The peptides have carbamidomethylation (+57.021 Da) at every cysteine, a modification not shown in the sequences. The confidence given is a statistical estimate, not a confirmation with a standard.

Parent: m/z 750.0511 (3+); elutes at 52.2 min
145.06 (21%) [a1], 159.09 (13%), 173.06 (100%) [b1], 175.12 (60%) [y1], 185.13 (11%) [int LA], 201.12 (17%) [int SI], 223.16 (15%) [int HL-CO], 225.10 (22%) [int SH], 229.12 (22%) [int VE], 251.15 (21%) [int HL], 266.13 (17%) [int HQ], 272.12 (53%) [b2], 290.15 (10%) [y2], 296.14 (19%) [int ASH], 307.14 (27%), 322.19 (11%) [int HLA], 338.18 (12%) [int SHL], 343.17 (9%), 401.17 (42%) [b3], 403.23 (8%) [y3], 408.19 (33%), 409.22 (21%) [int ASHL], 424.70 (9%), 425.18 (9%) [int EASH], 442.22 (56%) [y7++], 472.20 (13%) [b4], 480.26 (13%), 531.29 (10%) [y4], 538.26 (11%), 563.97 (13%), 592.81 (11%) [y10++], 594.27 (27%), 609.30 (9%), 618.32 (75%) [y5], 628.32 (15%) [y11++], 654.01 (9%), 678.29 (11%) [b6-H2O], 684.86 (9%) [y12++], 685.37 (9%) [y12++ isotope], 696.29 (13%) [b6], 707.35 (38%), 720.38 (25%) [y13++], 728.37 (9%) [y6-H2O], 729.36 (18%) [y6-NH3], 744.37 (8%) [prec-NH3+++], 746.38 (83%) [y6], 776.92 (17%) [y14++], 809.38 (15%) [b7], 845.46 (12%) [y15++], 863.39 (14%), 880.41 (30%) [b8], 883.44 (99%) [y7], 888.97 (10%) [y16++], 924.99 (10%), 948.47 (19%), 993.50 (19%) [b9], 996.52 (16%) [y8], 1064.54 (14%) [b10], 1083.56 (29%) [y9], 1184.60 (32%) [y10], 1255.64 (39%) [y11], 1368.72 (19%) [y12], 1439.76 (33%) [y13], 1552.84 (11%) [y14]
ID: [Carbamyl]-EVEASHLALATSIHQSQLDR - 99%
Formula: C94H154N30O34
Calculated monoisotopic mass: 2247.1244 Da
Precursor mass error: +3.2 ppm
Explained intensity: 83%
Precursor neutral mass: 2247.131 Da
Order not fixed by the main ion series: none

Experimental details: Organism(s): Homo sapiens. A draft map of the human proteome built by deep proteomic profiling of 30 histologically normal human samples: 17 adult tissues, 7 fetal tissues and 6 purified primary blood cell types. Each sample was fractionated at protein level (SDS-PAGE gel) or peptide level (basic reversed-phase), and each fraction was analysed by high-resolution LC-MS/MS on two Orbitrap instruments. Recorded for this sample: clinical group: histologically normal; time: adult; material: CD4+ T cells; extract: basic reversed-phase peptide fractionation; method: basic reversed-phase fractionation, LTQ Orbitrap Elite; fraction: 08. The proteins were cleaved with trypsin. The spectra were recorded with HCD fragmentation.